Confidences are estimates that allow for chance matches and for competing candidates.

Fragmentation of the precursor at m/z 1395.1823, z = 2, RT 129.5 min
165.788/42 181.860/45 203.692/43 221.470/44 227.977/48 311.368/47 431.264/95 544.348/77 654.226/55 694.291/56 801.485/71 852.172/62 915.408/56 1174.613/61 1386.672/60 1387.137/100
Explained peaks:
mz,ion
431.264,y4+
544.348,y5+
801.485,y8+
915.408,b8+
1386.672,p-NH3++
Likeliest peptide: ITNDAREDEMEENLTQVGSILGNLK
P(correct): 60%
Not ruled out: other (confidence 40%)

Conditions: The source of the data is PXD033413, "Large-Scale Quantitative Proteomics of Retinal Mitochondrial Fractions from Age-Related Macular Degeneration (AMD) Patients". Sampled organism(s): Homo sapiens. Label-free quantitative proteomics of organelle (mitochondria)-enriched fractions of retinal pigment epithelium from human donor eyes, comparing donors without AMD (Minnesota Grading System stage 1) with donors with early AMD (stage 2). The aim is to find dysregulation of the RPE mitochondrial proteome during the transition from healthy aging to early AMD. Experimental condition: material: retinal pigment epithelium, organelle-enriched fraction; clinical group: early AMD (Minnesota Grading System stage 2). The digestion used trypsin. Spectra were acquired on Orbitrap Fusion Lumos.